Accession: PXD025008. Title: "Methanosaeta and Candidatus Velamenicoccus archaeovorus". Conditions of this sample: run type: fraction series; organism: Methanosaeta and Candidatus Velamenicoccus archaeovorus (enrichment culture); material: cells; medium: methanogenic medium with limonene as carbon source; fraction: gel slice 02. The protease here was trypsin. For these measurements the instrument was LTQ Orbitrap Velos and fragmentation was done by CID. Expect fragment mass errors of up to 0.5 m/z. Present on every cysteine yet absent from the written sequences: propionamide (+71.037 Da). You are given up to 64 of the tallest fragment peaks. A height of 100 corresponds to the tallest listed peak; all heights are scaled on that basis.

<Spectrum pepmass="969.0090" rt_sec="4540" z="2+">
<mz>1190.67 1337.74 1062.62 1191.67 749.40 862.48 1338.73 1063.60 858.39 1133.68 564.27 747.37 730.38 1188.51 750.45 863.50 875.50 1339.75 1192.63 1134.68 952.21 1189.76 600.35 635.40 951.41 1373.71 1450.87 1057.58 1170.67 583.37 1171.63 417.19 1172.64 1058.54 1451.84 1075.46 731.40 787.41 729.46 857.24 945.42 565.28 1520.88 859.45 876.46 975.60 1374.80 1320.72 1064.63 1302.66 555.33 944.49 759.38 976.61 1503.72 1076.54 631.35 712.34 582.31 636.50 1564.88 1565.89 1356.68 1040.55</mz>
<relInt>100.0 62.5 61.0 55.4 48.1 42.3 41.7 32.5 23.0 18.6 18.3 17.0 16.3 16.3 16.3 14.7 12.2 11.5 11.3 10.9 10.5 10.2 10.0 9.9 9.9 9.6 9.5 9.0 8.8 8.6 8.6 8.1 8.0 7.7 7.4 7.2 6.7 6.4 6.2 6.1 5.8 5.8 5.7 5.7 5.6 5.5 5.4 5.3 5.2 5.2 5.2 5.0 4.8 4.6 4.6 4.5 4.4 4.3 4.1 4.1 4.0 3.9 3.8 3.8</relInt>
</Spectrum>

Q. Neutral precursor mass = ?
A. 1936.003 Da, from (m/z − 1.00728) × 2.

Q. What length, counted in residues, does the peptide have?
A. Residues: 18.

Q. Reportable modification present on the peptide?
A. No modifications to list.

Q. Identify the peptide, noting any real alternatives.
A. VSDANLFGASLINAFLER, very high, 99%

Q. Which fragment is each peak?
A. 417.19 y(3) | 564.27 y(4) | 635.40 y(5) | 749.40 y(6) | 862.48 y(7) | 975.60 y(8) | 1062.62 y(9) | 1133.68 y(10) | 1190.67 y(11) | 1337.74 y(12) | 1450.87 y(13) | 1564.88 y(14) | 600.35 b(6) | 747.37 b(7) | 875.50 b(9) | 1075.46 b(11) | 1188.51 b(12) | 1302.66 b(13) | 1373.71 b(14) | 1520.88 b(15) | 1320.72 y(12)-NH3 | 582.31 b(6)-H2O | 583.37 b(6)-NH3 | 729.46 b(7)-H2O | 730.38 b(7)-NH3 | 787.41 b(8)-NH3 | 858.39 b(9)-NH3 | 944.49 b(10)-H2O | 945.42 b(10)-NH3 | 1057.58 b(11)-H2O | 1170.67 b(12)-H2O | 1356.68 b(14)-NH3 | 1503.72 b(15)-NH3 | 565.28 y(4) M+1 | 636.50 y(5) M+1 | 750.45 y(6) M+1 | 859.45 b(9)-NH3 M+1 | 863.50 y(7) M+1 | 876.46 b(9) M+1 | 1063.60 y(9) M+1 | 1076.54 b(11) M+1 | 1134.68 y(10) M+1 | 1191.67 y(11) M+1 | 1338.73 y(12) M+1 | 1374.80 b(14) M+1 | 1451.84 y(13) M+1 | 1565.89 y(14) M+1

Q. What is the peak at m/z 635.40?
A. m/z 635.40 is due to y(5), that is, the last 5 residues (AFLER), charge 1+.